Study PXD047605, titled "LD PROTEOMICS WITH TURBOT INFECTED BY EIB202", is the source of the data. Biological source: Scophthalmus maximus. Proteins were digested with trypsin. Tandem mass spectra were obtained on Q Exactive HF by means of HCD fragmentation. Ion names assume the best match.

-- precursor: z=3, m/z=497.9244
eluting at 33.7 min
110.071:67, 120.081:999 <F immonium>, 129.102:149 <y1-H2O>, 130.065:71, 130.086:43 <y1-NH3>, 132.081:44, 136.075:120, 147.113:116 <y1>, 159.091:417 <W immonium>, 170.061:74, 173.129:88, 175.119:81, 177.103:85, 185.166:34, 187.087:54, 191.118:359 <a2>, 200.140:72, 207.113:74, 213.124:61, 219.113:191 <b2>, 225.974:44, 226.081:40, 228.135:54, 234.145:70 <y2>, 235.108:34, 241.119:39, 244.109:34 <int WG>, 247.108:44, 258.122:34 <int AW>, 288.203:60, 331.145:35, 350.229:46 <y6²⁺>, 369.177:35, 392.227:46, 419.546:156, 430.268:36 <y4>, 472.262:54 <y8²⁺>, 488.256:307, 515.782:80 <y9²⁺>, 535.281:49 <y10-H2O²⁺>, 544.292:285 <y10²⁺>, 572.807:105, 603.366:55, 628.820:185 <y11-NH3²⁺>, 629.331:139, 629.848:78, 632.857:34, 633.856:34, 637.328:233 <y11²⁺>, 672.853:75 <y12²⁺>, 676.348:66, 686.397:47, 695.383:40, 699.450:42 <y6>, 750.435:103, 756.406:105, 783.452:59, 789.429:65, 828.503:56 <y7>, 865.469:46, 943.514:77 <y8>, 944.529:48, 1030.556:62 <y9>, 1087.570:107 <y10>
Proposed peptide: FAWGSN(+0.98)ELRPVSK (0.99)
Modified residues: deamidation on N6
Molecular formula: C68H102N18O20
Monoisotopic mass: 1490.7518 Da
Error: -0.3 ppm
Explained intensity: 57%
Cleavages seen: 10 of 12
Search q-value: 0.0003